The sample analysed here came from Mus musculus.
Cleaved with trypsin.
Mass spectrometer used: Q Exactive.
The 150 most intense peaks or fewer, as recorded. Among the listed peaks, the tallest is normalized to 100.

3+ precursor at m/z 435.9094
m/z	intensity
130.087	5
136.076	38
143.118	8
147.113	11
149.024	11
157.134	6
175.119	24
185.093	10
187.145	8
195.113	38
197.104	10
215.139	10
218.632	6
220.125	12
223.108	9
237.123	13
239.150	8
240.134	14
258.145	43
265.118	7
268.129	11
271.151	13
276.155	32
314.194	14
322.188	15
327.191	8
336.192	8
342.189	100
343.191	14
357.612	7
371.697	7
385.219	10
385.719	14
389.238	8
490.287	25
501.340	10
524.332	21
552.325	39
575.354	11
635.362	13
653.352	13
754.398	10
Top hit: [Carbamidomethyl]-GRAPLTYTLEK [70%]; alternatively none of these [30%]
Precursor neutral mass: 1304.706 Da
Fragment assignments: 342.189 -> b3, 258.145 -> y2-18, 552.325 -> b5, 136.076 -> Y immonium, 276.155 -> y2, 490.287 -> y4, 524.332 -> a5, 314.194 -> a3, 343.191 -> b3 M+1, 653.352 -> y5, 271.151 -> b2, 635.362 -> b6-18, 237.123 -> internal-TY-28, 220.125 -> b4^2, 147.113 -> y1, 215.139 -> internal-LT, 754.398 -> y6, 389.238 -> y3, 187.145 -> internal-LT-28, 327.191 -> b6^2, 265.118 -> internal-TY, 130.087 -> y1-17